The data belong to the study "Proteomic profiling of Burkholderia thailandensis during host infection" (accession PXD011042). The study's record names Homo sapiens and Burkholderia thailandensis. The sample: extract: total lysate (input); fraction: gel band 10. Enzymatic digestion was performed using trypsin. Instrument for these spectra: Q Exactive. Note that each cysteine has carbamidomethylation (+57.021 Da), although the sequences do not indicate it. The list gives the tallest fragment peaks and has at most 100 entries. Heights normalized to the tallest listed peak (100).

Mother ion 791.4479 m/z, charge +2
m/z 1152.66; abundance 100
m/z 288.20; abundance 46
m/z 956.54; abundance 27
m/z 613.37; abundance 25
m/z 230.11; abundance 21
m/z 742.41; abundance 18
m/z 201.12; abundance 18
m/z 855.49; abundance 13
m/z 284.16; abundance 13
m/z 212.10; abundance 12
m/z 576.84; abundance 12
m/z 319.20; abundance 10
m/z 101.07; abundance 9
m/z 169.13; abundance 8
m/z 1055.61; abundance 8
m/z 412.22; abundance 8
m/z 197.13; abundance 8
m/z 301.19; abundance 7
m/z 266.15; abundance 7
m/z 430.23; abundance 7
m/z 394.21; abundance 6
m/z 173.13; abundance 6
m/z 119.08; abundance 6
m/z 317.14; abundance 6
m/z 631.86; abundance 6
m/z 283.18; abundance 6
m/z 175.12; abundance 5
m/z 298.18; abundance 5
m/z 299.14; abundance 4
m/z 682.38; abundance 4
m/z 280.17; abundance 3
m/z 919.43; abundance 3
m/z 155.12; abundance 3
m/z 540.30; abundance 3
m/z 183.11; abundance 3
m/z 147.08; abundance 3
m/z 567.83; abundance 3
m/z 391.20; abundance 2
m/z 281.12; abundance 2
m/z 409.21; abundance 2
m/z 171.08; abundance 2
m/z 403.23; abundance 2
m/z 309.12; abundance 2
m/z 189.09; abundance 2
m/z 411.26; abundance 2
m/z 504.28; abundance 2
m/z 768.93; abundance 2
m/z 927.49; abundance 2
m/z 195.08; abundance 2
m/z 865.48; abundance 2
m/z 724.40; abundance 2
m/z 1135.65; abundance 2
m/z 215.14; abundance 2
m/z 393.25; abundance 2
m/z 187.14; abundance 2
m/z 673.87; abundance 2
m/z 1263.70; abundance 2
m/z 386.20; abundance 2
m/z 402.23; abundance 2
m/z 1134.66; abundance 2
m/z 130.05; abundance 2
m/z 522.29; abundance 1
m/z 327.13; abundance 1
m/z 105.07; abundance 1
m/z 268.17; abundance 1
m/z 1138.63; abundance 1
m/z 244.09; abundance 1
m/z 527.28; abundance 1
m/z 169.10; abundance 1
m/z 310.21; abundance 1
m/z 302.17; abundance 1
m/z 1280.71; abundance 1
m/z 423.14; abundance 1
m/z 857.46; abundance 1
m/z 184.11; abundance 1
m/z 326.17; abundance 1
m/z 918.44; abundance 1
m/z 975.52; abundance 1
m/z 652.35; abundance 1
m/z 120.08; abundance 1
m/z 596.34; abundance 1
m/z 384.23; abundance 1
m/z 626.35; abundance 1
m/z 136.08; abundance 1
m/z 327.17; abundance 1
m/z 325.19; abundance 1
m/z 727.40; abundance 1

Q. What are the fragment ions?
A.
ion	m/z
y1+	175.12
y2+	288.20
y3+	403.23
y5+	613.37
y6+	742.41
y7+	855.49
y8+	956.54
y9+	1055.61
y10+	1152.66
y10++	576.84
y11+	1280.71
b2+	201.12
b3+	302.17
b4+	430.23
b5+	527.28
b6+	626.35
b7+	727.40
y3-NH3+	386.20
y5-NH3+	596.34
y6-H2O+	724.40
y10-H2O+	1134.66
y10-NH3+	1135.65
y10-H2O++	567.83
y11-NH3+	1263.70
y11-H2O++	631.86
y12-H2O++	682.38
b2-H2O+	183.11
b3-H2O+	284.16
b4-H2O+	412.22
a2+	173.13
a4+	402.23
int PV-CO	169.13
int ST-H2O	171.08
int TI-CO	187.14
int ST	189.09
int PV	197.13
int TQ-H2O	212.10
int TI	215.14
int TQ	230.11
int PVT-H2O	280.17
int PVT	298.18
int STQ-H2O	299.14
int STQ	317.14
int QPV	325.19
int PLD	326.17
int TQP	327.17
int PVTI	411.26
int PVTIE	540.30
imm(Q)	101.07

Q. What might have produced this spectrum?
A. LSTQPVTIEPLDIR - 99%

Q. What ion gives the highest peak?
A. The signal at m/z 1152.66 corresponds to y10+, namely the last 10 residues (PVTIEPLDIR), charge 1+.

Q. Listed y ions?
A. y1, y2, y3, y5, y6, y7, y8, y9, y10 and y11.

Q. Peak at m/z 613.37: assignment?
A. The ion at m/z 613.37 is y5+, corresponding to the last 5 residues (PLDIR), charge 1+.

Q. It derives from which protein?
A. SnoaL-like domain protein (C7S16_2796, A0AAW9D1E6, Burkholderia thailandensis), residues 64 to 77.